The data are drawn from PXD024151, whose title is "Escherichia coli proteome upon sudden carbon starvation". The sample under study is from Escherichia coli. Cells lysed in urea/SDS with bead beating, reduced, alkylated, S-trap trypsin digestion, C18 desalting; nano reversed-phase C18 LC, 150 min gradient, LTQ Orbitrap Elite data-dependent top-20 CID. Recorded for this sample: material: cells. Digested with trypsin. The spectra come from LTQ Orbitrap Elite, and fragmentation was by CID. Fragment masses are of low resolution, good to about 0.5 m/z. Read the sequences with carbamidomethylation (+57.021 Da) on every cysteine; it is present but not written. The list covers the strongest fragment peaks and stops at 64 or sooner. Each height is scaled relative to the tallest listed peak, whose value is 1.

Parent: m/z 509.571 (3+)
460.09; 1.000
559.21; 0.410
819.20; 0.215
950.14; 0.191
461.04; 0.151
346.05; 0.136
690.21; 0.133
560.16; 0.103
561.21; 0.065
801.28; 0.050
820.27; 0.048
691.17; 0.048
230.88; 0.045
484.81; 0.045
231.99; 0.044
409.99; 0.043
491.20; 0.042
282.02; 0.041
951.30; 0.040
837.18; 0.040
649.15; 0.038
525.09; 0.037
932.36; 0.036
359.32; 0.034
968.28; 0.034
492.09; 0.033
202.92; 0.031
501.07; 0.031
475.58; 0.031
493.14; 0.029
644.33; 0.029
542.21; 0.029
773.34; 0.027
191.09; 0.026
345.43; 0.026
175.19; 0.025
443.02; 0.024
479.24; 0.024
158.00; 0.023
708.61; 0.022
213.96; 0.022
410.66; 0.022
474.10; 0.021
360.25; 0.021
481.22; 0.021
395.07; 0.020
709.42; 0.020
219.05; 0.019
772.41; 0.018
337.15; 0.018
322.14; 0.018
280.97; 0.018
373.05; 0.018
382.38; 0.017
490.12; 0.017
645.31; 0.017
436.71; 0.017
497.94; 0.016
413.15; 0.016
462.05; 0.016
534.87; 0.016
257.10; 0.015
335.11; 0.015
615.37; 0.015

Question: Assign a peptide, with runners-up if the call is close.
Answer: ETKGYEEMVNNGR, very strong, 99%

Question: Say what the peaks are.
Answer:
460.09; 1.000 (y4)
559.21; 0.410 (y5)
819.20; 0.215 (y7 or b7-18)
950.14; 0.191 (n/a)
461.04; 0.151 (y4 iso1)
346.05; 0.136 (y3)
690.21; 0.133 (y6)
560.16; 0.103 (y5 iso1)
561.21; 0.065 (n/a)
801.28; 0.050 (y7-18)
820.27; 0.048 (n/a)
691.17; 0.048 (n/a)
230.88; 0.045 (n/a)
484.81; 0.045 (b8^2+)
231.99; 0.044 (n/a)
409.99; 0.043 (n/a)
491.20; 0.042 (n/a)
282.02; 0.041 (n/a)
951.30; 0.040 (n/a)
837.18; 0.040 (b7)
649.15; 0.038 (n/a)
525.09; 0.037 (n/a)
932.36; 0.036 (n/a)
359.32; 0.034 (n/a)
968.28; 0.034 (b8)
492.09; 0.033 (n/a)
202.92; 0.031 (a2)
501.07; 0.031 (n/a)
475.58; 0.031 (n/a)
493.14; 0.029 (n/a)
644.33; 0.029 (n/a)
542.21; 0.029 (n/a)
773.34; 0.027 (n/a)
191.09; 0.026 (n/a)
345.43; 0.026 (n/a)
175.19; 0.025 (n/a)
443.02; 0.024 (n/a)
479.24; 0.024 (n/a)
158.00; 0.023 (y1-17)
708.61; 0.022 (n/a)
213.96; 0.022 (n/a)
410.66; 0.022 (n/a)
474.10; 0.021 (n/a)
360.25; 0.021 (n/a)
481.22; 0.021 (n/a)
395.07; 0.020 (n/a)
709.42; 0.020 (n/a)
219.05; 0.019 (n/a)
772.41; 0.018 (n/a)
337.15; 0.018 (n/a)
322.14; 0.018 (n/a)
280.97; 0.018 (n/a)
373.05; 0.018 (n/a)
382.38; 0.017 (n/a)
490.12; 0.017 (n/a)
645.31; 0.017 (n/a)
436.71; 0.017 (n/a)
497.94; 0.016 (n/a)
413.15; 0.016 (n/a)
462.05; 0.016 (n/a)
534.87; 0.016 (n/a)
257.10; 0.015 (n/a)
335.11; 0.015 (n/a)
615.37; 0.015 (n/a)

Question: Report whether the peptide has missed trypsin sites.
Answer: Yes: after K3 (1 in all).

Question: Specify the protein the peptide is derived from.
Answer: Protein GlcG (glcG, P0AEQ1), residues 71 to 83.